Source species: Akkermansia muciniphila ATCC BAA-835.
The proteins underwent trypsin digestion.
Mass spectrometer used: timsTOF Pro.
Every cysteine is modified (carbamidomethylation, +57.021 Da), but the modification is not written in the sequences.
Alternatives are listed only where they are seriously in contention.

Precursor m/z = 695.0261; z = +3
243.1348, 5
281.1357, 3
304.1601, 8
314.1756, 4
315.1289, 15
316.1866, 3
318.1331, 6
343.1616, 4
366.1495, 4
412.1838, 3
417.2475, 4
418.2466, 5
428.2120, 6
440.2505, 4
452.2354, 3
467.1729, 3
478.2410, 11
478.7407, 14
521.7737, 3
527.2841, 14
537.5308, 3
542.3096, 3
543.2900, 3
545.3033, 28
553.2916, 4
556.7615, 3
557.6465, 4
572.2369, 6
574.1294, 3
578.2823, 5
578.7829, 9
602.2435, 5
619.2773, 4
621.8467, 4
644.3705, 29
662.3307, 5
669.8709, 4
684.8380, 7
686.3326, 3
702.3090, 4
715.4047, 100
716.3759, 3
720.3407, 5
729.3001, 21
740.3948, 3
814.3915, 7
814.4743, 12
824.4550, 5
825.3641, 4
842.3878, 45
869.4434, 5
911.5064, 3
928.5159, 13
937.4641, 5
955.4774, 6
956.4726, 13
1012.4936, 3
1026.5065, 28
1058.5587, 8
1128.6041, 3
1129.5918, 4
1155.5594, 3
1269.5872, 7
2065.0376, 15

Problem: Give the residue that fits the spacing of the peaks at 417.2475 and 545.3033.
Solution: With a residue mass of 128.0586, glutamine (Q) matches the gap of 128.0558.

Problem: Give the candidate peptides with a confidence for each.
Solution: SPETDAQLIAENVAVQLER, probability 99%

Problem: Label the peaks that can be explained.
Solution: [(304.1601, "y2"), (417.2475, "y3"), (545.3033, "y4"), (644.3705, "y5"), (715.4047, "y6"), (814.4743, "y7"), (928.5159, "y8"), (1128.6041, "y10"), (729.3001, "b7"), (842.3878, "b8"), (955.4774, "b9"), (1026.5065, "b10"), (1155.5594, "b11"), (1269.5872, "b12"), (527.2841, "y4-H2O"), (314.1756, "y5-NH3++"), (911.5064, "y8-NH3"), (825.3641, "b8-NH3"), (937.4641, "b9-H2O"), (814.3915, "a8"), (243.1348, "LE internal"), (315.1289, "DAQ internal"), (343.1616, "ENV internal"), (428.2120, "DAQL internal")]

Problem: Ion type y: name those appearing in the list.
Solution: y2, y3, y4, y5, y6, y7, y8 and y10.

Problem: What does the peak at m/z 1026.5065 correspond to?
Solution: The signal at m/z 1026.5065 is annotated b10: the first 10 residues (SPETDAQLIA), charge 1+.

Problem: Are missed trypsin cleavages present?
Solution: No missed cleavages.

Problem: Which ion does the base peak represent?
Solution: It is y6 at m/z 715.4047: the last 6 residues (AVQLER), charge 1+.